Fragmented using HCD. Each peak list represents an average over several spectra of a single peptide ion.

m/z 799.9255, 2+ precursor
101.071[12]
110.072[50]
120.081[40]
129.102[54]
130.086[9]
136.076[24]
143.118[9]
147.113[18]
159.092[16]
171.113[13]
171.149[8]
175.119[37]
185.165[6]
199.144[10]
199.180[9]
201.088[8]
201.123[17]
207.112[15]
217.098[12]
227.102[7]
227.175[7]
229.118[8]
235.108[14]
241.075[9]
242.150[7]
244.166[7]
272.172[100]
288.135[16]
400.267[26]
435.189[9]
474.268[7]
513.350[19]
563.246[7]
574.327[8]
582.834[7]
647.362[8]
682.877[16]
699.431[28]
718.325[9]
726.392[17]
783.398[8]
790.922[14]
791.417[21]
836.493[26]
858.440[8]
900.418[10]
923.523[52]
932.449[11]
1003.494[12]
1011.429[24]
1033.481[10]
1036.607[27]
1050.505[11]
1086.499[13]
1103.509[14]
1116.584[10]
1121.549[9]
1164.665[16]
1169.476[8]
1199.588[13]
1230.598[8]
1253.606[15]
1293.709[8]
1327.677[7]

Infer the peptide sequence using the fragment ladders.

The precursor's neutral mass is 1597.836 Da, given m/z 799.9255 and charge 2+.

y series read C-terminus first; origin at water plus a proton (19.018):
y1 175.119: +156.101 = R
y2 272.172: +97.053 = P
y3 400.267: +128.095 = K
y4 513.350: +113.083 = L/I
y5 699.431: +186.081 = W
y6 836.493: +137.062 = H
y7 923.523: +87.030 = S
y8 1036.607: +113.084 = L/I
y9 1164.665: +128.058 = Q
y10 1293.709: +129.044 = E
Delta (MH+ - last y): 305.13 = a stretch of undetermined residues

The b ions, taken from the N-terminus, build up from a proton (1.007):
b2 235.108: +234.101 = tentatively A + Y, or F + S, or H + P, order unknown
b4 435.189: +200.081 = tentatively A + E, or C + P, order unknown
b5 563.246: +128.057 = Q
b? 900.418: +337.172 = a stretch of undetermined residues
b? 1086.499: +186.081 = W
b? 1199.588: +113.089 = L/I
b? 1327.677: +128.089 = K
From the last b ion to the whole peptide (MH+, less water): 253.16 = tentatively P + R, order unknown

From b 235.108, y 1293.709 and the neutral mass: 71.03 = A

Result: [234.101 Da]AEQLSHWLKPR, incomplete where a mass is shown. I and L are not distinguished.

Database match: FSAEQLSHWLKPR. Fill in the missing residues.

234.101 = FS (calculated 234.100)
The peptide's calculated mass is 1597.837 Da.

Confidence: 99%
What each peak is: y1+ = 175.119; y2+ = 272.172; y3+ = 400.267; y4+ = 513.350; y5+ = 699.431; y6+ = 836.493; y7+ = 923.523; y8+ = 1036.607; y9+ = 1164.665; y9++ = 582.834; y10+ = 1293.709; y10++ = 647.362; y11++ = 682.877; y12++ = 726.392; b2+ = 235.108; b4+ = 435.189; b5+ = 563.246; b8+ = 900.418; b9+ = 1086.499; b10+ = 1199.588; b11+ = 1327.677; y9-NH3++ = 574.327; b2-H2O+ = 217.098; b3-H2O+ = 288.135; a2+ = 207.112; parent-H2O++ = 790.922; parent-NH3++ = 791.417; int. AE = 201.088; int. LS = 201.123; int. QL = 242.150; imm(Q) = 101.071; imm(H) = 110.072; imm(F) = 120.081; imm(W) = 159.092